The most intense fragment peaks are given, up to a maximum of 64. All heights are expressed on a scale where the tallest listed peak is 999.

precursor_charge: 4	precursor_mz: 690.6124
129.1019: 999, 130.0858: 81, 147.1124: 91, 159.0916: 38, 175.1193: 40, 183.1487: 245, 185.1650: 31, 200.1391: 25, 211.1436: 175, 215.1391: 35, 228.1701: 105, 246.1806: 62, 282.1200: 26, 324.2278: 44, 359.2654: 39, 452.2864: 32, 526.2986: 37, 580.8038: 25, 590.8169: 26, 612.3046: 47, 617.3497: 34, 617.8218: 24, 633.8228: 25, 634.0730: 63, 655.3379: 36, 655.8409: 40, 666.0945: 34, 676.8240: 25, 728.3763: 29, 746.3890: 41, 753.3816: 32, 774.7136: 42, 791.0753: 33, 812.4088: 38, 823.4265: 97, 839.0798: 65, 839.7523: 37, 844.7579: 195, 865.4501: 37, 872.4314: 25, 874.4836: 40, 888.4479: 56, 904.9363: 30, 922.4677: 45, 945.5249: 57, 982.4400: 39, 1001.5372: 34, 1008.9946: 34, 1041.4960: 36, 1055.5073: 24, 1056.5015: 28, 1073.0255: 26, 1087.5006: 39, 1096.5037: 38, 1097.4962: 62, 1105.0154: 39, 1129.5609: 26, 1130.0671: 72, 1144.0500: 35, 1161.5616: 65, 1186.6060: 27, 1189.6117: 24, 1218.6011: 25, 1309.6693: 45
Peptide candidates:
#1 VKPLLQVSRQEEEM[+15.9949]MAKEEELVK (prob. 55%)
#2 VKPLLQVSRQEEEMM[+15.9949]AKEEELVK (prob. 40%)
These differ only in where the modification sits.
Species: Homo sapiens
Explained peaks, taking the likeliest candidate:
129.1019: 999 = y1-18, 130.0858: 81 = y1-17, 147.1124: 91 = y1, 159.0916: 38 = ?, 175.1193: 40 = ?, 183.1487: 245 = ?, 185.1650: 31 = ?, 200.1391: 25 = ?, 211.1436: 175 = b2-17, 215.1391: 35 = ?, 228.1701: 105 = b2, 246.1806: 62 = y2, 282.1200: 26 = ?, 324.2278: 44 = internal PLL, 359.2654: 39 = y3, 452.2864: 32 = internal PLLQ, 526.2986: 37 = ?, 580.8038: 25 = ?, 590.8169: 26 = ?, 612.3046: 47 = y10^2, 617.3497: 34 = y5, 617.8218: 24 = ?, 633.8228: 25 = y21^4, 634.0730: 63 = y21^4 13C, 655.3379: 36 = ?, 655.8409: 40 = ?, 666.0945: 34 = ?, 676.8240: 25 = y11^2, 728.3763: 29 = y6-18, 746.3890: 41 = y6, 753.3816: 32 = ?, 774.7136: 42 = y19^3, 791.0753: 33 = ?, 812.4088: 38 = y20^3, 823.4265: 97 = ?, 839.0798: 65 = ?, 839.7523: 37 = ?, 844.7579: 195 = y21^3, 865.4501: 37 = ?, 872.4314: 25 = ?, 874.4836: 40 = y7, 888.4479: 56 = ?, 904.9363: 30 = ?, 922.4677: 45 = ?, 945.5249: 57 = y8, 982.4400: 39 = ?, 1001.5372: 34 = ?, 1008.9946: 34 = ?, 1041.4960: 36 = ?, 1055.5073: 24 = ?, 1056.5015: 28 = ?, 1073.0255: 26 = y18-64^2, 1087.5006: 39 = ?, 1096.5037: 38 = y18-17^2, 1097.4962: 62 = ?, 1105.0154: 39 = y18^2, 1129.5609: 26 = y19-64^2, 1130.0671: 72 = ?, 1144.0500: 35 = ?, 1161.5616: 65 = y19^2, 1186.6060: 27 = ?, 1189.6117: 24 = ?, 1218.6011: 25 = ?, 1309.6693: 45 = ?

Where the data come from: The analysed material came from Homo sapiens. Experimental condition: clinical group: histologically normal; time: fetal; material: testis; extract: basic reversed-phase peptide fractionation; method: basic reversed-phase fractionation, LTQ Orbitrap Elite; fraction: 04. Enzyme used for proteolysis: trypsin. These are HCD spectra.